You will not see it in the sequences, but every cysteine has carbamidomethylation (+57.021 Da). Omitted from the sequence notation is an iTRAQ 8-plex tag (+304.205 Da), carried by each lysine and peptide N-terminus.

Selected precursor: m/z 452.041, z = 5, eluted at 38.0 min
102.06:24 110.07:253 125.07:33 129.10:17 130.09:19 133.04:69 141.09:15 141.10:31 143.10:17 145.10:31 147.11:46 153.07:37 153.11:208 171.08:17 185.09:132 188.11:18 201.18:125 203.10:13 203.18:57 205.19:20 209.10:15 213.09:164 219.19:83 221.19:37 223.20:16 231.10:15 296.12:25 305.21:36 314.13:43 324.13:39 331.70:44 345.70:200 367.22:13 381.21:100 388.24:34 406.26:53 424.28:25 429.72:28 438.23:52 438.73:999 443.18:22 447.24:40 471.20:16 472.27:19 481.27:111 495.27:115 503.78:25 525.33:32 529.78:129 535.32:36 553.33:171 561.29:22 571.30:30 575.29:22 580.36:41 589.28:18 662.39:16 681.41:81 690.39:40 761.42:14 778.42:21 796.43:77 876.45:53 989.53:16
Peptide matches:
1. TFHADICTLPDTEK (0.99)
Mods: only the fixed ones
Formula: C85[13C]14H158N24[15N]2O31S
Calculated monoisotopic mass: 2255.1717 Da
Bonds covered: 12 of 13
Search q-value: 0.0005
Measured neutral mass: 2255.169 Da
Peptide ends: one end was not made by the enzyme
Peak assignments: 102.06: E immonium | 110.07: H immonium | 133.04: C(cam) immonium | 185.09: int(PD-28) | 203.10: int(TE-28) | 209.10: int(HA) | 213.09: int(PD) | 231.10: int(TE) | 296.12: int(PDT-18) | 305.21: whole tag | 314.13: int(PDT) | 324.13: int(HAD) | 345.70: b3^2+ | 381.21: b4^2+ | 406.26: b1 | 429.72: b5-18^2+ | 438.73: b5^2+ | 443.18: int(PDTE) | 447.24: y5^2+ | 471.20: int(FHAD) | 495.27: b6^2+ | 503.78: y6^2+ | 525.33: a2 | 535.32: b2-18 | 553.33: b2 | 575.29: b7^2+ | 580.36: y2 | 662.39: a3 | 681.41: y3 | 690.39: b3 | 761.42: b4 | 778.42: y4-18 | 796.43: y4 | 876.45: b5 | 989.53: b6

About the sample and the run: Source organism: Capra hircus. Experimental condition: strain: Anhui white goat; material: ovary; itraq mix: prepubertal and pubertal ovaries. Enzyme used for proteolysis: trypsin. Instrument | Q Exactive HF.